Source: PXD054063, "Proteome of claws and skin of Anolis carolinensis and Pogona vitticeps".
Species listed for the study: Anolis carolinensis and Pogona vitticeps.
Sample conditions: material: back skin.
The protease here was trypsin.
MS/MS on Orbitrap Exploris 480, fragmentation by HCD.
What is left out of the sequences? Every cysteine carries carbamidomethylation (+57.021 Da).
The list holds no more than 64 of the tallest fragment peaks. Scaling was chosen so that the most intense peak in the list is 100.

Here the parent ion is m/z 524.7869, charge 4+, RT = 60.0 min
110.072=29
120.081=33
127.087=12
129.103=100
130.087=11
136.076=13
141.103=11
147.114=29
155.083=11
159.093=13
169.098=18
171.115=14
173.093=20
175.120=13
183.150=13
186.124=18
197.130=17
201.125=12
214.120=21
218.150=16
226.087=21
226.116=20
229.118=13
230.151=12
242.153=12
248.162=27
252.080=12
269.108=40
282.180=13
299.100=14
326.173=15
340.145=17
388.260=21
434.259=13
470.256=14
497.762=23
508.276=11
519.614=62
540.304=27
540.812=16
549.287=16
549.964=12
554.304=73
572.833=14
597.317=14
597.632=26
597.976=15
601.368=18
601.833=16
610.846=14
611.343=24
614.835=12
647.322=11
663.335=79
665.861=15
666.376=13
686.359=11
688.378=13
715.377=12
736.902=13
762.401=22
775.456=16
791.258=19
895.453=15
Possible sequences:
1) MHASGTLKLPAINVNDSVTK | 99%
PTMs: none
Chemical formula: C90H154N26O29S
Calculated monoisotopic mass: 2095.1096 Da
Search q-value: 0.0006
Protein's organism: Pogona vitticeps
Residues the ladder does not order: M1-H2, S4-L9, P10-A11, S17-V18
Annotated peaks:
y1-H2O: 129.103
y6: 663.335
b11^2+: 554.304
b2: 269.108
H immonium: 110.072
y1: 147.114
y2: 248.162
y7: 762.401
b3: 340.145
b12-H2O^2+: 601.833
y5: 549.287
b12^2+: 610.846
b9^2+: 470.256
LPA internal: 282.180
y4: 434.259
y2-H2O: 230.151
y1-NH3: 130.087